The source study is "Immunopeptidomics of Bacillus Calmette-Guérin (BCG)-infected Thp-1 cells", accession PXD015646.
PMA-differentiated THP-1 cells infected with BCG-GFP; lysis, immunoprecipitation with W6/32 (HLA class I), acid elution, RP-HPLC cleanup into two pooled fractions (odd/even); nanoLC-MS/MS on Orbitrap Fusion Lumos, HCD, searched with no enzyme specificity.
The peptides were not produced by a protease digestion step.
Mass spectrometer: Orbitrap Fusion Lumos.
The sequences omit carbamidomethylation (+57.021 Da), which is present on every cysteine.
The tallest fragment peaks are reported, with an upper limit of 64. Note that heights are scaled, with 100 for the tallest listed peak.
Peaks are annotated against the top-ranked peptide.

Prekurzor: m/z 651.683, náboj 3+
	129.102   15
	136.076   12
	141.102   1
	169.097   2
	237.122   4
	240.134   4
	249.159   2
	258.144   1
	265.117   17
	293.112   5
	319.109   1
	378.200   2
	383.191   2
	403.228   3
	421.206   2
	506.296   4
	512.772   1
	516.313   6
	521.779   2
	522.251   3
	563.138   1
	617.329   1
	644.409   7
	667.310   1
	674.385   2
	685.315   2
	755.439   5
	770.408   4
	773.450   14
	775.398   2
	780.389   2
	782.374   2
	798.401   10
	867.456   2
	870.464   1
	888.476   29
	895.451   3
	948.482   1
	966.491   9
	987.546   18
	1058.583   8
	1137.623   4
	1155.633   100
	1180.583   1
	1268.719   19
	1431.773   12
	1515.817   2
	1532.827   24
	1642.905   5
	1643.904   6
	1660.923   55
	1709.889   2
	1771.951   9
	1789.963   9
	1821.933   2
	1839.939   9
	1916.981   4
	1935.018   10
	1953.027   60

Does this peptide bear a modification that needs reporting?
Nope.

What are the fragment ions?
[(1155.633, "y10"), (1953.027, "precursor"), (1660.923, "y14"), (888.476, "y7"), (1532.827, "y13"), (1268.719, "y11"), (987.546, "y8"), (265.117, "a2"), (773.450, "y6"), (1431.773, "y12"), (136.076, "Imm-Y"), (798.401, "b6"), (1771.951, "y15-H2O"), (966.491, "b8"), (1789.963, "y15"), (1058.583, "y9"), (644.409, "y5"), (1643.904, "y14-NH3"), (516.313, "y4"), (755.439, "y6-H2O"), (1642.905, "y14-H2O"), (293.112, "b2"), (240.134, "int(EK-H2O)"), (506.296, "int(KTYL)"), (1137.623, "y10-H2O"), (770.408, "a6"), (522.251, "b4"), (895.451, "b7"), (403.228, "y3"), (867.456, "a7"), (383.191, "int(PAVD)"), (685.315, "b5"), (1821.933, "b15"), (780.389, "b6-H2O"), (421.206, "b3"), (378.200, "int(TYL)"), (169.097, "int(PA)"), (667.310, "b5-H2O"), (258.144, "int(EK)"), (870.464, "y7-H2O"), (1180.583, "b10"), (948.482, "b8-H2O"), (141.102, "int(PA-CO)")]

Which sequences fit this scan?
YEKTYLPAVDEKLRDL
Conf.: 99%

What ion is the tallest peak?
It is y10 at m/z 1155.633: the last 10 residues (PAVDEKLRDL), charge 1+.

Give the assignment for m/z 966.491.
Ion: b8. m/z: 966.491. Corresponds to the first 8 residues (YEKTYLPA), charge 1+.